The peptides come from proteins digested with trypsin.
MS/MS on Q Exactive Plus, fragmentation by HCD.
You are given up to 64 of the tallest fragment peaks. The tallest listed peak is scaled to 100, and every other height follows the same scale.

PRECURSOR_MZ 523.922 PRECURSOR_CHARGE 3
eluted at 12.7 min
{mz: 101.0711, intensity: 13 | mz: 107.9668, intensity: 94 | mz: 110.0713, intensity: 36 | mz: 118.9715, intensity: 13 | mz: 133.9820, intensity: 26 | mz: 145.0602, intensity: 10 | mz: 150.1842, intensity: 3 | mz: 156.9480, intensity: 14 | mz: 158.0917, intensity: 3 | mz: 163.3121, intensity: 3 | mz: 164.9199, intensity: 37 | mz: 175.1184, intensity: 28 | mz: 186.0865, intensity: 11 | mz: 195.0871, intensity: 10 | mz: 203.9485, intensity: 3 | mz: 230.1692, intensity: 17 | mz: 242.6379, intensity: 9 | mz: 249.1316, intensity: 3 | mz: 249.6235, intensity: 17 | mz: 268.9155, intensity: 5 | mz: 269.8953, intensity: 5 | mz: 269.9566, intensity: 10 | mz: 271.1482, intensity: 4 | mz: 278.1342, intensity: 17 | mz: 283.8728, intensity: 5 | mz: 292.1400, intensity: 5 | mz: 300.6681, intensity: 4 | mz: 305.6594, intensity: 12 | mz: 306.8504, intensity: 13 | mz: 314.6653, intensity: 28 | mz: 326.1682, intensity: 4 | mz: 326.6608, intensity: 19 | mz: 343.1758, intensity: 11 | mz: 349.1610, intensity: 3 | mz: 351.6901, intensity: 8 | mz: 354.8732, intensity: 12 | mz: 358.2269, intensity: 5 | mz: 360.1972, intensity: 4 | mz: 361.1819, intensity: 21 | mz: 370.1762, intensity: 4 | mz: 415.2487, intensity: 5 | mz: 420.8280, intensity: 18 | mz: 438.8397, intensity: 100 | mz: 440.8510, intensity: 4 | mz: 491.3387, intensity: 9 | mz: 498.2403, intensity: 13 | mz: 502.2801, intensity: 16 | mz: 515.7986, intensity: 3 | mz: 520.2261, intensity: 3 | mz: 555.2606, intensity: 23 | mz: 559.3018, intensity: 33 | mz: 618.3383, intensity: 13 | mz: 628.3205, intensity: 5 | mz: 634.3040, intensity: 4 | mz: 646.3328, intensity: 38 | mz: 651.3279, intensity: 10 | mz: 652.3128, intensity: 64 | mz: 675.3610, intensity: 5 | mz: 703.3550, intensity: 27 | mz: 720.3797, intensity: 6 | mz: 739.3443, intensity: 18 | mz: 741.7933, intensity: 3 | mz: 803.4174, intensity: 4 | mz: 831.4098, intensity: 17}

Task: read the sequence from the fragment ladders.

Given a precursor m/z of 523.922 and a charge of 3+, the neutral mass equals 1568.744 Da.

y ladder (C-terminus first), start = water + proton (19.018):
y1 175.1184: +156.1006 = R
y(n) 361.1819: +186.0635 = perhaps W, or A + D, or E + G (order unknown)
y(n) 498.2403: +137.0584 = H
y(n) 555.2606: +57.0203 = G
y(n) 652.3128: +97.0522 = P
y(n) 739.3443: +87.0315 = S
Delta mass, final y ion to intact peptide (MH+): 830.41 = a gap that this step does not resolve

b ions: N-terminus first, starting mass one proton (1.007):
b1 358.2269: +357.2196 = Q with the terminal +229.16
b2 415.2487: +57.0218 = G
b3 502.2801: +87.0314 = S
b4 559.3018: +57.0217 = G
b5 646.3328: +87.0310 = S
b6 703.3550: +57.0222 = G
b7 831.4098: +128.0548 = Q

These steps get as far as [TMT6plex]-QGSGSGQSPGH(186.0635 Da)R, leaving the gaps open.

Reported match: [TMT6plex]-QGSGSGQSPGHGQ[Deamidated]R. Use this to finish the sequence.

GQ[Deamidated] weighs 186.064, for the gap of 186.0635.
The whole peptide comes to 1568.749 Da, against 1568.744 measured.

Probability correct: 0.98
Interpreted peaks: 652.3128 is y6; 646.3328 is b5; 110.0713 is immonium H; 559.3018 is b4; 175.1184 is y1; 703.3550 is b6; 555.2606 is y5; 361.1819 is y3; 326.6608 is y6++; 739.3443 is y7; 249.6235 is y4++; 230.1692 is whole tag; 831.4098 is b7; 278.1342 is y5++; 502.2801 is b3; 498.2403 is y4; 618.3383 is a5; 101.0711 is immonium Q; 186.0865 is internal-GQ; 195.0871 is internal-GH; 145.0602 is internal-GS; 292.1400 is internal-PGH; 628.3205 is b5-H2O; 358.2269 is b1; 415.2487 is b2; 675.3610 is a6; 803.4174 is a7; 370.1762 is y7++; 158.0917 is y1-NH3; 349.1610 is internal-PGHG